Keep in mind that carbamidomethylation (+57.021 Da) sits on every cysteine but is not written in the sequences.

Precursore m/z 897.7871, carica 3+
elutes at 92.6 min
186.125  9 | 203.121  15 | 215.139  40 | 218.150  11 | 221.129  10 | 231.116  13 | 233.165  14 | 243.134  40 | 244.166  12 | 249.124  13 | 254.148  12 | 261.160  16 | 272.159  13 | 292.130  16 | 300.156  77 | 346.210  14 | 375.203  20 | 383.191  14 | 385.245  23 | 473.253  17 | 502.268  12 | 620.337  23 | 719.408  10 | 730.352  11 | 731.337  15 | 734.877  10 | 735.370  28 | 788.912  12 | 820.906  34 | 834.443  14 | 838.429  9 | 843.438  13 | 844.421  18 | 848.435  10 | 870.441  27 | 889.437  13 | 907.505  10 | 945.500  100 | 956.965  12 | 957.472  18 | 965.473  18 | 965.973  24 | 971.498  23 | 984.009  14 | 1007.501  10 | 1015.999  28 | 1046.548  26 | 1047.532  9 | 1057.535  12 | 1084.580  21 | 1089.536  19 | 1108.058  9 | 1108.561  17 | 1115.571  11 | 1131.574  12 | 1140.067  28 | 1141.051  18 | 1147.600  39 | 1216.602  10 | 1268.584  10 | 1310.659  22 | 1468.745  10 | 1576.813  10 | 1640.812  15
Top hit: LEGLTFTW[Trp->Kynurenin]VGDGNNVLHDLM[Oxidation]LGAAK
Conf.: high
Modified residues: oxidation to kynurenine on W8 and oxidation on M20; Chemical formula: C119H187N31O38S; Calculated mass: 2690.3374 Da; Error: +0.8 ppm; Share of listed intensity explained: 53%; Cleavages seen: 16 of 24; Order not fixed by the main ion series: L1-E2, G12-V15, L19-L21, G22-A23, A24-K25
Labelled peaks:
ion	m/z
a_2	215.139
y_2	218.150
TF-28 internal	221.129
b_2	243.134
TF internal	249.124
a_3	272.159
TW[Trp->Kynurenin] internal	292.130
b_3	300.156
y_4	346.210
y_7	719.408
y_14^2	734.877
y_16-64^2	788.912
y_16^2	820.906
y_8	834.443
y_17^2	870.441
y_9-64	907.505
y_18-17^2	956.965
y_18-17^2+i	957.472
y_18^2	965.473
y_18^2+i	965.973
y_9	971.498
y_19-64^2	984.009
y_19-17^2	1007.501
y_19^2	1015.999
y_20-64^2	1057.535
y_10	1084.580
y_20^2	1089.536
y_21-64^2	1108.058
b_10	1108.561
y_21^2	1140.067
y_23-17^2	1216.602
y_14	1468.745
y_16-64	1576.813
y_16	1640.812

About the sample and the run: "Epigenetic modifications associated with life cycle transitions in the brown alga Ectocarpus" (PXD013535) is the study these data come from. Sample: Ectocarpus siliculosus. Sample details: strain: Ec32; material: histones from isolated nuclei; extract: acid-extracted histones, SDS-PAGE gel band, protease digest. The peptides come from proteins digested with trypsin. Measured on Q Exactive HF-X (HCD).